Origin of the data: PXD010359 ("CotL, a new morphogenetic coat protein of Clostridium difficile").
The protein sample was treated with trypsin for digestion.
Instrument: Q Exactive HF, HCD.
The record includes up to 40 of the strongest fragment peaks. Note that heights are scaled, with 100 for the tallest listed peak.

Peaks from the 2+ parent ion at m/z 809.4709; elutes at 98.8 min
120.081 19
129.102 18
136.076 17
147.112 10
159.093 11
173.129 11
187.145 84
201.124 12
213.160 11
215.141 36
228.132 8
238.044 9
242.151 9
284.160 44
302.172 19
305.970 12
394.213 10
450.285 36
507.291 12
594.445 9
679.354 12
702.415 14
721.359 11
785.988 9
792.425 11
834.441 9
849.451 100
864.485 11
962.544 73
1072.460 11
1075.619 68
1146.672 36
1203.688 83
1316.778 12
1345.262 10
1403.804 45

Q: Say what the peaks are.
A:
147.11,y1
450.29,y3
679.35,y5
792.43,y6
849.45,y7
962.54,y8
1075.62,y9
1146.67,y10
1203.69,y11
1316.78,y12
1403.80,y13
702.42,y13²⁺
215.14,b2
302.17,b3
129.10,y1-H2O
284.16,b3-H2O
187.15,a2
173.13,int LS-CO
201.12,int LS
242.15,int IGA
120.08,immonium F

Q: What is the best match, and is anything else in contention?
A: TLSIGALLGLNDFRK
Confidence: 99%